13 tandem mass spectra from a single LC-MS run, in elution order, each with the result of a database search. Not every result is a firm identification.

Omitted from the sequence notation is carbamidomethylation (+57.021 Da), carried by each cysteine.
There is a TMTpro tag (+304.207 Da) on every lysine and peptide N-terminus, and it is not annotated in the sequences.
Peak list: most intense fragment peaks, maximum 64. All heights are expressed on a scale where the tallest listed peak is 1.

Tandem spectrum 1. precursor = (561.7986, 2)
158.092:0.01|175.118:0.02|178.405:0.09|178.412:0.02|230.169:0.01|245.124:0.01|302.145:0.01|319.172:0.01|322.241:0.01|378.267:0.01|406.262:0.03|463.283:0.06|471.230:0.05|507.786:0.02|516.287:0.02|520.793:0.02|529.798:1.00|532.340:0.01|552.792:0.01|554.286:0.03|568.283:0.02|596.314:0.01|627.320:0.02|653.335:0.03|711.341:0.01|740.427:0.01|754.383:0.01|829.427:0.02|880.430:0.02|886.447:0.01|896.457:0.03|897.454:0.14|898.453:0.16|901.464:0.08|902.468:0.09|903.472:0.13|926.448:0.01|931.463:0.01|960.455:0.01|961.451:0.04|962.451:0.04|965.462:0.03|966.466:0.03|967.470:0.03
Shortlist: {"TGPPM[Oxidation]GSR": "90%"}
Modified residues: oxidation on M5 | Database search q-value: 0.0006
Fragment annotation:
precursor-CH4SO^2+: 529.80
b2: 463.28
y7-CH4SO: 653.34
b1: 406.26
y1: 175.12
y6-CH4SO: 596.31
precursor-H2O^2+: 552.79
a1: 378.27
y3-NH3: 302.15
y3: 319.17
b5-CH4SO: 740.43
a3: 532.34
y2-NH3: 245.12
y1-NH3: 158.09

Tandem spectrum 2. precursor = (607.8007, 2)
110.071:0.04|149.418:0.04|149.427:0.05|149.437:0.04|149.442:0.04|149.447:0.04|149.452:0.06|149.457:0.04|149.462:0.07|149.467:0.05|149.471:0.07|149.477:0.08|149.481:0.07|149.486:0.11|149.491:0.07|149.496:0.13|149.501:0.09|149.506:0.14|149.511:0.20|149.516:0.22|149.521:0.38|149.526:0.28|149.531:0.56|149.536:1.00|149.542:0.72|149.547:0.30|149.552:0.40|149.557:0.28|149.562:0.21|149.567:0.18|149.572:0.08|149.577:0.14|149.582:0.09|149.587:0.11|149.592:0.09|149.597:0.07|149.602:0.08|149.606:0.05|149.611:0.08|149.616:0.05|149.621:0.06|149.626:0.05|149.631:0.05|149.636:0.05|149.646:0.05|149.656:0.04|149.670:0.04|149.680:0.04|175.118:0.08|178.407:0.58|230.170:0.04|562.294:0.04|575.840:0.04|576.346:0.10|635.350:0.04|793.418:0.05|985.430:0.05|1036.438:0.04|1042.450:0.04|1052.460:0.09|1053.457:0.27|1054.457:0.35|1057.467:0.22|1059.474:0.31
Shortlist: {"GLCTGCSR": "90%"}
Modified residues: only the fixed ones | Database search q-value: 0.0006
Fragment annotation:
y1: 175.12
b5: 793.42
b3: 635.35

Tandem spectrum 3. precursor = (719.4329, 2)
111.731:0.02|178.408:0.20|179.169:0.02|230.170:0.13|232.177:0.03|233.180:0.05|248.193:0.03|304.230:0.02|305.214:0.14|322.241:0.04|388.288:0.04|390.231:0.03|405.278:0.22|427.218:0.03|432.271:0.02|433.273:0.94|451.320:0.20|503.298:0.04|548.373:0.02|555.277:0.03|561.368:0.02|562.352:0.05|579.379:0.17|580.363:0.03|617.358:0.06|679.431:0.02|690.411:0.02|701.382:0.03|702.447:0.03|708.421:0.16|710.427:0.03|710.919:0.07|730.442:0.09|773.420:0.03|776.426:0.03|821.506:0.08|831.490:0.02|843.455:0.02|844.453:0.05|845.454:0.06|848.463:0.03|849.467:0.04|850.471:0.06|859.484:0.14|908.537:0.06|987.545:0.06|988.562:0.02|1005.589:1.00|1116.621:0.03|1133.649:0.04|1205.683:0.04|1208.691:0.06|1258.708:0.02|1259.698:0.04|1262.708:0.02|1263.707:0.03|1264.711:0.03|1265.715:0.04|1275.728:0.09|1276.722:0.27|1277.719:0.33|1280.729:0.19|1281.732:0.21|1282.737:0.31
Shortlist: {"QPSLEQK": "99%"}
Modified residues: only the fixed ones | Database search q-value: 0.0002
Fragment annotation:
y6: 1005.59
b1: 433.27
a1: 405.28
y1: 451.32
y2: 579.38
y3: 708.42
b5: 859.48
cleaved tag: 305.21
b4: 730.44
y4: 821.51
precursor-NH3^2+: 710.92
b3: 617.36
y5: 908.54
b6: 987.55
y2-NH3: 562.35
y6^2+: 503.30
precursor-H2O^2+: 710.43
int(PSLE): 427.22
int(PSLEQ): 555.28
a4: 702.45
y3-H2O: 690.41
y6-NH3: 988.56
y2-H2O: 561.37
a5: 831.49

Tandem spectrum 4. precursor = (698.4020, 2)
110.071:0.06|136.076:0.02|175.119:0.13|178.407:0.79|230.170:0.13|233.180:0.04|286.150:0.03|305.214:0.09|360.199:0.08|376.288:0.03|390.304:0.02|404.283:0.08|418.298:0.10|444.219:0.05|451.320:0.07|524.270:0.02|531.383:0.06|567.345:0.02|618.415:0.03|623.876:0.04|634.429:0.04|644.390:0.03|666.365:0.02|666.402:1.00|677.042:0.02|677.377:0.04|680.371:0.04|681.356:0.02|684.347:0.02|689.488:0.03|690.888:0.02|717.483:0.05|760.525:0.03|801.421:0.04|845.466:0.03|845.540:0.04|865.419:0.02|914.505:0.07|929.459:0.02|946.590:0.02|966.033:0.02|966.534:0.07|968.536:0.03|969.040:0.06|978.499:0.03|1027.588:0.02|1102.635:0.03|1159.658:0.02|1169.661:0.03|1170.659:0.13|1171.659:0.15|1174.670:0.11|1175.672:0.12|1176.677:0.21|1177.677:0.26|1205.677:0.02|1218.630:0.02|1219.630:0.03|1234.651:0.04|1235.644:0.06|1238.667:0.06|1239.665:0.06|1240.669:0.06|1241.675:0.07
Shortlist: {"LISVQTM[Oxidation]QR": "90%"}
Modified residues: oxidation on M7 | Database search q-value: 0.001
Fragment annotation:
precursor-CH4SO^2+: 666.40
y1: 175.12
b1: 418.30
cleaved tag: 305.21
y8-CH4SO: 914.51
b2: 531.38
b4: 717.48
b5: 845.54
y7-CH4SO: 801.42
y2-NH3: 286.15
y8: 978.50
b3: 618.42
a4: 689.49
a1: 390.30
y7: 865.42
b6: 946.59

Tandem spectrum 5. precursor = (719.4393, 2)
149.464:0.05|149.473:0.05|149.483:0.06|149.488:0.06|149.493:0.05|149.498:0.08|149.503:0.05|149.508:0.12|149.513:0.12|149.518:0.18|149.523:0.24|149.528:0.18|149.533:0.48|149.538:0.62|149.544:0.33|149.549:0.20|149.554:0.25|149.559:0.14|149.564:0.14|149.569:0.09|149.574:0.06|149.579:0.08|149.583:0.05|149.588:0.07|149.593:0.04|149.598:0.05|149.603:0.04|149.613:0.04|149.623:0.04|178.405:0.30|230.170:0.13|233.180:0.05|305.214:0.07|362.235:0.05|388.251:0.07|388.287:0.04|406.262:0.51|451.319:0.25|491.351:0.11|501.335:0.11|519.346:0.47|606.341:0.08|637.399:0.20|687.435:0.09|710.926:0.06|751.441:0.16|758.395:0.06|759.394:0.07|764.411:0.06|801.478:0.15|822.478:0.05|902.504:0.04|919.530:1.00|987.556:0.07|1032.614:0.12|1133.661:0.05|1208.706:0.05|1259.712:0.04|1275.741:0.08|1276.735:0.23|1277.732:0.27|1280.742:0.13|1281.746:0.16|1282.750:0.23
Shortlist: {"TIPANWK": "99%"}
Modified residues: only the fixed ones | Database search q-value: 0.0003
Fragment annotation:
y5: 919.53
b1: 406.26
b2: 519.35
y1: 451.32
y2: 637.40
y3: 751.44
b5: 801.48
y6: 1032.61
b2-H2O: 501.34
a2: 491.35
b4: 687.44
cleaved tag: 305.21
b6: 987.56
precursor-NH3^2+: 710.93
y4: 822.48
y5-NH3: 902.50

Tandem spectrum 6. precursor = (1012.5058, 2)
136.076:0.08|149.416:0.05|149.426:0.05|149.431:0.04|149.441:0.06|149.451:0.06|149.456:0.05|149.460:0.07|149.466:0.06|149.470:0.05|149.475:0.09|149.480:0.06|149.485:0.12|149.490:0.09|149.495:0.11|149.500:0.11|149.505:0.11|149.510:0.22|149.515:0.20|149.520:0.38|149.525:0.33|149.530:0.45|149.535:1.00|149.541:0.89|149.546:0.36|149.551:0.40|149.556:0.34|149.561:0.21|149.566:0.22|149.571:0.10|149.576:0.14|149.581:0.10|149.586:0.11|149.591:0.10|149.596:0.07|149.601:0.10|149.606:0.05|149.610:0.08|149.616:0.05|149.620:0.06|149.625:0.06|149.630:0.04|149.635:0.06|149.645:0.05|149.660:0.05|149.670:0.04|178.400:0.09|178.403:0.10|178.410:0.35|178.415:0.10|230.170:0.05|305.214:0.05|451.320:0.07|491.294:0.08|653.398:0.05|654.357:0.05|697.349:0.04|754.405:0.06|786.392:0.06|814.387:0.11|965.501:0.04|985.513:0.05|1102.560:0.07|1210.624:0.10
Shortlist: {"WYCPQCTAAMK": "90%"}
Modified residues: only the fixed ones | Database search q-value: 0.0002
Fragment annotation:
b3: 814.39
y8: 1210.62
b1: 491.29
imm(Y): 136.08
y1: 451.32
a3: 786.39
cleaved tag: 305.21
y3: 653.40
b2: 654.36
y6: 985.51

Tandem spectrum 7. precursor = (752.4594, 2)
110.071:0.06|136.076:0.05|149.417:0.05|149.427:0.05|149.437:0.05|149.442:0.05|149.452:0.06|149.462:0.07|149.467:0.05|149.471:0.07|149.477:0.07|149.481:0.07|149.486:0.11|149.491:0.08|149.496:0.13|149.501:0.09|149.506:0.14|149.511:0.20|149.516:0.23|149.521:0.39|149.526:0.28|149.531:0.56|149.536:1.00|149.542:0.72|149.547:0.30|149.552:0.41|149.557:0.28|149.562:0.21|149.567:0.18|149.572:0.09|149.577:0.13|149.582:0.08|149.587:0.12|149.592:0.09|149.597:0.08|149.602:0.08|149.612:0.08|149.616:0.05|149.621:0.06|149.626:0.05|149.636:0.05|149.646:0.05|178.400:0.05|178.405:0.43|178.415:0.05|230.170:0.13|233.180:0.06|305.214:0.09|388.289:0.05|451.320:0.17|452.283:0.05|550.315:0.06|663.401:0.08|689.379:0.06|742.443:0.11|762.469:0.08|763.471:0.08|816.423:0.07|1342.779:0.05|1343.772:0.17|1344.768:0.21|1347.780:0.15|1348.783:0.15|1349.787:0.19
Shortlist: {"SGTLVGSFK": "90%"}
Modified residues: only the fixed ones | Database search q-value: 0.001
Fragment annotation:
y1: 451.32
y4: 742.44
cleaved tag: 305.21
b5: 762.47
b4: 663.40
b3: 550.32

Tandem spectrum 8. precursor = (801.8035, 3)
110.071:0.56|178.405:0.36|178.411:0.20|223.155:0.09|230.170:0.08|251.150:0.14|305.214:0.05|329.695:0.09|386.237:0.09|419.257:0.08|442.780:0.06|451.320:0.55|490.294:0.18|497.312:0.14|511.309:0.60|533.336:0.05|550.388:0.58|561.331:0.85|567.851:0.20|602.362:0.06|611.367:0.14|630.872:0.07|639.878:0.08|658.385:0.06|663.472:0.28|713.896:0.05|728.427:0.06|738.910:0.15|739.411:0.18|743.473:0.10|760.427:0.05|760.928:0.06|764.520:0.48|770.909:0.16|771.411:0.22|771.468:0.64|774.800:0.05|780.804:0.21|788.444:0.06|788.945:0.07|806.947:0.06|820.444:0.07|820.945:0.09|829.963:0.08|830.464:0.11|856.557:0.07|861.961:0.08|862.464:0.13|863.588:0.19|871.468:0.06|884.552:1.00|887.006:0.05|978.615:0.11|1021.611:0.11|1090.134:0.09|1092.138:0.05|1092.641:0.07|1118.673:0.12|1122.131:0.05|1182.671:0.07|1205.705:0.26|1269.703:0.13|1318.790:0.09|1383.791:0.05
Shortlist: {"NAAPILHLSGM[Oxidation]DVTIVK": "99%"}
Modified residues: oxidation on M11 | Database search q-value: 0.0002
Fragment annotation:
b6: 884.55
b3: 561.33
b5: 771.47
b7^2+: 511.31
y2: 550.39
imm(H): 110.07
y1: 451.32
y4: 764.52
y3: 663.47
y9-CH4SO: 1205.71
b12^2+ isotope: 771.41
b8^2+: 567.85
y5: 863.59
b2: 490.29
b12^2+: 770.91
int(LH): 251.15
b9^2+: 611.37
b14-H2O^2+ isotope: 862.46
y9: 1269.70
y8-CH4SO: 1118.67
b7: 1021.61
y6: 978.62
a5: 743.47
b13^2+ isotope: 820.95
int(LH-CO): 223.16
y10-CH4SO: 1318.79
b1: 419.26
b14-H2O^2+: 861.96
b10^2+: 639.88
y8: 1182.67
b10-H2O^2+: 630.87
a6: 856.56
b13^2+: 820.44
y11^2+ isotope: 760.93
y11-CH4SO^2+: 728.43
b4: 658.39
b9-H2O^2+: 602.36
cleaved tag: 305.21
y11^2+: 760.43
a3: 533.34

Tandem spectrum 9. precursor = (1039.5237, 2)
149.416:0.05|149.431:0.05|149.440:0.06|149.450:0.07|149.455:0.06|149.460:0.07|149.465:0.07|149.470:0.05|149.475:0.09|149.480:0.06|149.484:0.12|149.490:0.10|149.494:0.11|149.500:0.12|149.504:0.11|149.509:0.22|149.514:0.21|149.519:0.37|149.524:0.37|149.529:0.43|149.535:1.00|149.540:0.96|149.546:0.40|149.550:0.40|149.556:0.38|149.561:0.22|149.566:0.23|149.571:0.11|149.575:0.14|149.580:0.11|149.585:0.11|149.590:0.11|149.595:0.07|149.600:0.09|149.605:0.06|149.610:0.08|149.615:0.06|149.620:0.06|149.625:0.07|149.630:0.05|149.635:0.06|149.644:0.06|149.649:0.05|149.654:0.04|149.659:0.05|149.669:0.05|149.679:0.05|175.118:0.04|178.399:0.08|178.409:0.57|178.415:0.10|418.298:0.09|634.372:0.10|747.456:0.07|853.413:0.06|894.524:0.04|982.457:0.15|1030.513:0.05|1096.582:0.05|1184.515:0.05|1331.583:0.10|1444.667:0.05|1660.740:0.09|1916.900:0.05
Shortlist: {"LSEIFSDENNYSLSR": "90%"}
Modified residues: only the fixed ones | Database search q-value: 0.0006
Fragment annotation:
y8: 982.46
y11: 1331.58
b3: 634.37
b1: 418.30
y14: 1660.74
b4: 747.46
y7: 853.41
y12: 1444.67
b7: 1096.58
y10: 1184.52
precursor-H2O^2+: 1030.51
y1: 175.12
b5: 894.52

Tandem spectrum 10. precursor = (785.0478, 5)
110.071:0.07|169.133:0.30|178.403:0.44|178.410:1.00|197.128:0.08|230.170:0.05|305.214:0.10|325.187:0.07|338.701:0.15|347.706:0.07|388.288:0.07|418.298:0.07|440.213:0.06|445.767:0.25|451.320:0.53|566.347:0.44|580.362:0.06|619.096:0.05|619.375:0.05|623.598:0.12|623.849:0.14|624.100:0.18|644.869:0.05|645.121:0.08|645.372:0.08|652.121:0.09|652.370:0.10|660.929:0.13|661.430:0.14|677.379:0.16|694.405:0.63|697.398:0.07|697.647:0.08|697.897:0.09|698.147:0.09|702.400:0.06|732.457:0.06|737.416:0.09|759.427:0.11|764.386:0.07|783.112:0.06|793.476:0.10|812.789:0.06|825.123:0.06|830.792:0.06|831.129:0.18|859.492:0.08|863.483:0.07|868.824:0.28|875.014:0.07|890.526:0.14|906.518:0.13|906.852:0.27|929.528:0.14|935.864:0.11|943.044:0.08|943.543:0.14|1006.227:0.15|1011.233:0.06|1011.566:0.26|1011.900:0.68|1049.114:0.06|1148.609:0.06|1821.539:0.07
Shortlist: {"LSNLVGKPSENHPLHNSGLLSLDPVQDK": "90%"}
Modified residues: only the fixed ones | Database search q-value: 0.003
Fragment annotation:
y22^3+: 1011.90
y3: 694.41
y1: 451.32
y2: 566.35
y5^2+: 445.77
b18^3+ isotope: 831.13
y3-NH3: 677.38
y3-H2O^2+: 338.70
b12^2+ isotope: 943.54
y5: 890.53
b7^2+ isotope: 661.43
b7^2+: 660.93
cleaved tag: 305.21
y4: 793.48
b12^2+: 943.04
int(PVQ): 325.19
imm(H): 110.07
y3^2+: 347.71
b1: 418.30
b18^3+: 830.79
b23^3+: 1011.23
int(DPVQ): 440.21
b4: 732.46
b3: 619.38

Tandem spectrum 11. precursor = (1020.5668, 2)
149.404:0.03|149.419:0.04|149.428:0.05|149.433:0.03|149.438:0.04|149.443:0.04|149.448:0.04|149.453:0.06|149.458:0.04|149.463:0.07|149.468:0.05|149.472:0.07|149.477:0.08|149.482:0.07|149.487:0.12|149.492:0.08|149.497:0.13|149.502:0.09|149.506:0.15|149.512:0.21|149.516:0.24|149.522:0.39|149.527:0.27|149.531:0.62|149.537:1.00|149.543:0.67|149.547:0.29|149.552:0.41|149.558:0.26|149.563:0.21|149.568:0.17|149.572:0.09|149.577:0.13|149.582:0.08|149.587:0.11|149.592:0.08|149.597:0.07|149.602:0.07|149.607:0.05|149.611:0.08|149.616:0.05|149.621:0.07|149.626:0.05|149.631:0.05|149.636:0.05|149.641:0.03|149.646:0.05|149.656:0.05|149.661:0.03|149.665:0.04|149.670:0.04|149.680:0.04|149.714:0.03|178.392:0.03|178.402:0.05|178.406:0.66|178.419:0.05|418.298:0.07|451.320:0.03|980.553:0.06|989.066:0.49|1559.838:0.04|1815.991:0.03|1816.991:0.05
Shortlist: {"LGNNALLLNSVM[Oxidation]SAFR": "60%"}
Fragment annotation:
b1: 418.30

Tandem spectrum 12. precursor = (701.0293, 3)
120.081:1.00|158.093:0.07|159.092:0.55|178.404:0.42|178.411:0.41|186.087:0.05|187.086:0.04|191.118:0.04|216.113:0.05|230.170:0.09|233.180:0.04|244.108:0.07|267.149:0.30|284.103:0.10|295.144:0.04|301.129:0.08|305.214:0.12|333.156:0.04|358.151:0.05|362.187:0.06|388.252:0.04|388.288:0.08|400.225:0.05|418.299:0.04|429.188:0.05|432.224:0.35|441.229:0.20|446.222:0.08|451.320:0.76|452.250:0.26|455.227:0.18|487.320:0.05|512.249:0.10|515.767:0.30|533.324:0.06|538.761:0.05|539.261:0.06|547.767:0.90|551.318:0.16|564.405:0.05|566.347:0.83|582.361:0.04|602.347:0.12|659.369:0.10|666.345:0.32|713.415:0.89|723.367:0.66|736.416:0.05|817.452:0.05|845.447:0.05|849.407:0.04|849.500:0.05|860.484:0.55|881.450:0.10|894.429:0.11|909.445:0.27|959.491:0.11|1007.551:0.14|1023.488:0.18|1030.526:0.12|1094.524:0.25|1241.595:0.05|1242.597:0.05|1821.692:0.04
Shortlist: {"M[Oxidation]VDGWNAFFFDK": "99%"}
Modified residues: oxidation on M1 | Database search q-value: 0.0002
Fragment annotation:
imm(F): 120.08
y3: 713.42
y2: 566.35
y1: 451.32
b4: 723.37
imm(W): 159.09
y4: 860.48
b3: 666.35
int(FF-CO): 267.15
b5: 909.45
b1: 452.25
b7: 1094.52
b6: 1023.49
b2: 551.32
y5: 1007.55
b3-CH4SO: 602.35
b7-CH4SO: 1030.53
cleaved tag: 305.21
b6-CH4SO: 959.49
b4-CH4SO: 659.37
a5: 881.45
int(WN): 301.13
int(GW): 244.11
int(NA-CO): 158.09
b5-CH4SO: 845.45
int(GWN): 358.15
int(GW-CO): 216.11
b2-CH4SO: 487.32
b8 isotope: 1242.60
int(GWNA): 429.19
int(NA): 186.09
b8: 1241.60
int(NAF): 333.16
int(FF): 295.14

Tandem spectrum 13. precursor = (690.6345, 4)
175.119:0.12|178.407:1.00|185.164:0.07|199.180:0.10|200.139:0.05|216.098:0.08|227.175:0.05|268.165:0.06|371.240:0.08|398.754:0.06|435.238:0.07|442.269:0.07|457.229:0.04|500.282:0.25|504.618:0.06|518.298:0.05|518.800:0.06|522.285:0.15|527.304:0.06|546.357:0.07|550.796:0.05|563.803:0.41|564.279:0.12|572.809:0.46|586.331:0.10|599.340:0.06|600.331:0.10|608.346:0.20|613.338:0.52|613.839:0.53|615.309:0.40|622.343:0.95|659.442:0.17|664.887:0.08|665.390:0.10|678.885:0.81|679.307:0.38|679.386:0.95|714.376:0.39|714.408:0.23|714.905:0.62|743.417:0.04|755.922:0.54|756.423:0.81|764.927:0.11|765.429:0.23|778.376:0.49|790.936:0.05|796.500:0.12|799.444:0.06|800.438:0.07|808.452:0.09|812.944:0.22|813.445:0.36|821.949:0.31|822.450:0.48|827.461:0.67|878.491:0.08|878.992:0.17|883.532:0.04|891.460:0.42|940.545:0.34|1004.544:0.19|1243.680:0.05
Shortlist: {"QLLHSCTVIATNILLVDEIM[Oxidation]R": "99%"}
Modified residues: oxidation on M20 | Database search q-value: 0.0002
Fragment annotation:
b9^2+ isotope: 679.39
b8^2+: 622.34
b11-H2O^2+ isotope: 756.42
b9^2+: 678.89
y7-CH4SO: 827.46
b11-H2O^2+: 755.92
b8-H2O^2+ isotope: 613.84
b8-H2O^2+: 613.34
y6: 778.38
b12^2+ isotope: 822.45
b7^2+: 572.81
y7: 891.46
b7-H2O^2+: 563.80
y5-CH4SO: 615.31
y6-CH4SO: 714.38
y5: 679.31
b12-H2O^2+ isotope: 813.45
y8-CH4SO: 940.55
b12^2+: 821.95
y4-CH4SO: 500.28
b10^2+: 714.41
b12-H2O^2+: 812.94
y8: 1004.54
b13^2+ isotope: 878.99
b3: 659.44
b6^2+: 522.29
y1: 175.12
y4: 564.28
b4: 796.50
b11^2+: 764.93
int(LL-CO): 199.18
y14^2+: 808.45
b13^2+: 878.49
int(TN): 216.10
y3-CH4SO: 371.24
b5^2+: 442.27
y3: 435.24
b2: 546.36
b4^2+: 398.75
b8: 1243.68
int(LL): 227.18
int(LVDE): 457.23
b5: 883.53

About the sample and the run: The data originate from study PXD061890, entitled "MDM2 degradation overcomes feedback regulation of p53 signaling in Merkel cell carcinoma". The sample is from Homo sapiens. Digestion was done with trypsin. For these measurements the instrument was Orbitrap Fusion Lumos and fragmentation was done by HCD.